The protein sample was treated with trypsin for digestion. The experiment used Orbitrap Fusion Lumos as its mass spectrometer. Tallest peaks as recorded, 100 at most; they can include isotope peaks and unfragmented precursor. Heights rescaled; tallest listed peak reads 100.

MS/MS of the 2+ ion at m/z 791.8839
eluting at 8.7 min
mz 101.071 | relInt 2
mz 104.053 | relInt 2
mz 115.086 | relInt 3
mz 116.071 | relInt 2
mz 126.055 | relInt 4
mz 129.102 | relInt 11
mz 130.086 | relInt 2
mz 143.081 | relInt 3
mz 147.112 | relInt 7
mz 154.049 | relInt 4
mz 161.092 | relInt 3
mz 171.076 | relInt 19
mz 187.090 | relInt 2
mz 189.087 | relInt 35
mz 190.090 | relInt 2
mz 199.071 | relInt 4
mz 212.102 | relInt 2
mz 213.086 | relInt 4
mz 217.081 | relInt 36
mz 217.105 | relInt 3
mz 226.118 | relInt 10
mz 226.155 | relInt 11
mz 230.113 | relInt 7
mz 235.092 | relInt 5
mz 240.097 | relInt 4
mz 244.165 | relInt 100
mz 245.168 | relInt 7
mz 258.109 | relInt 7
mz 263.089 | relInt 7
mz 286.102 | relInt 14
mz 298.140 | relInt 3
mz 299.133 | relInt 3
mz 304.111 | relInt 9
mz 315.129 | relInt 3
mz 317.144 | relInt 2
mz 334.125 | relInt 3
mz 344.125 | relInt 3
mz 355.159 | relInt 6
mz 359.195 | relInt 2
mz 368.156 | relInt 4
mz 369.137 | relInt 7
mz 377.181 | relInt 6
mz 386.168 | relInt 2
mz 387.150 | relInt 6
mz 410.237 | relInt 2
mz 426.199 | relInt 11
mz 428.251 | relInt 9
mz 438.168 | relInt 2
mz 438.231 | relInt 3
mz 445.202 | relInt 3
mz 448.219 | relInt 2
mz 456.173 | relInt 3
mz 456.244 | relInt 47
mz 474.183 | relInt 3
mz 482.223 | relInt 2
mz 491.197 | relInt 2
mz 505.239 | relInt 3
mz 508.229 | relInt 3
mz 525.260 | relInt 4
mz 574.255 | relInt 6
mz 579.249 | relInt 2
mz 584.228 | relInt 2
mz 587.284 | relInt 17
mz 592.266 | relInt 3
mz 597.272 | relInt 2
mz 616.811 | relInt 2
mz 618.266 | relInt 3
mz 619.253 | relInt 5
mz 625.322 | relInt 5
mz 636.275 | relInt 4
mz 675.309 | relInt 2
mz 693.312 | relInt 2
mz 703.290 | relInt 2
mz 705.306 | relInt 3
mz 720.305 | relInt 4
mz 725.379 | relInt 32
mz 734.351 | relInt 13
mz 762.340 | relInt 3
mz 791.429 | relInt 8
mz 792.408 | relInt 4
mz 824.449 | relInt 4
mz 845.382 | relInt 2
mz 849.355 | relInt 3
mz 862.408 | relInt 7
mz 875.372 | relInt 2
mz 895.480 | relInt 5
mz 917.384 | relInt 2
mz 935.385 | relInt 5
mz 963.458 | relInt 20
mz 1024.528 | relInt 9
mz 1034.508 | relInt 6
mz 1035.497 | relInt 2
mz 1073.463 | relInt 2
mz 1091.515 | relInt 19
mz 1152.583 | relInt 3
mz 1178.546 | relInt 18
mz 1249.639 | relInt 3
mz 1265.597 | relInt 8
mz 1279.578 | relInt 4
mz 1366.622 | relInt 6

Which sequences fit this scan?
MMAPQEAVPAEPSPK
Confidence in the match: 99%

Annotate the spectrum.
y1+	147.112
y2+	244.165
y4+	428.251
y7+	725.379
y8+	824.449
y9+	895.480
y10+	1024.528
y11+	1152.583
y12+	1249.639
y12++	625.322
b2+	263.089
b3+	334.125
y1-H2O+	129.102
y1-NH3+	130.086
y2-H2O+	226.155
y4-H2O+	410.237
y12-NH3++	616.811
a2+	235.092
internal PAE	298.140
internal PQE	355.159
internal APQE	426.199
internal PAEPS	482.223
Q immonium	101.071
M immonium	104.053
y2+ 13C	245.168

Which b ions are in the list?
b2 and b3.

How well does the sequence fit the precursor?
A theoretical m/z of 791.8838 puts the error at +0.1 ppm.

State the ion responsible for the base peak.
That's y2+ at m/z 244.165, in other words the last 2 residues (PK), charge 1+.